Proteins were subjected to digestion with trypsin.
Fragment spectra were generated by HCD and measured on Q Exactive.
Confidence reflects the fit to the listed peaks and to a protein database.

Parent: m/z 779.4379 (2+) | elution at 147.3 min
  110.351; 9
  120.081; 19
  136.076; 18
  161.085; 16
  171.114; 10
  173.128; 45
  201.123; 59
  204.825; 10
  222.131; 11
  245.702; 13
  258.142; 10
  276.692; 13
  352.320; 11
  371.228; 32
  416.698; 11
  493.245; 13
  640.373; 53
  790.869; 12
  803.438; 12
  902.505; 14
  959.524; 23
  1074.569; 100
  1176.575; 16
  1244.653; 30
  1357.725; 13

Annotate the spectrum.
136.076 → immonium Y
173.128 → a2
201.123 → b2
371.228 → b4
640.373 → y6
803.438 → y7
902.505 → y8
959.524 → y9
1074.569 → y10
1244.653 → y12
1357.725 → y13

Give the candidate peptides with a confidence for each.
#1 TVIGIN[Deamidated]GVYPGPTIR: near certain

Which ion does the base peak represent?
Peak at m/z 1074.569, assigned y10: the last 10 residues (NGVYPGPTIR), charge 1+.

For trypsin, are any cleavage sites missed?
None were missed.

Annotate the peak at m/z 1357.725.
m/z 1357.725 is labelled y13, which refers to the last 13 residues (IGINGVYPGPTIR), charge 1+.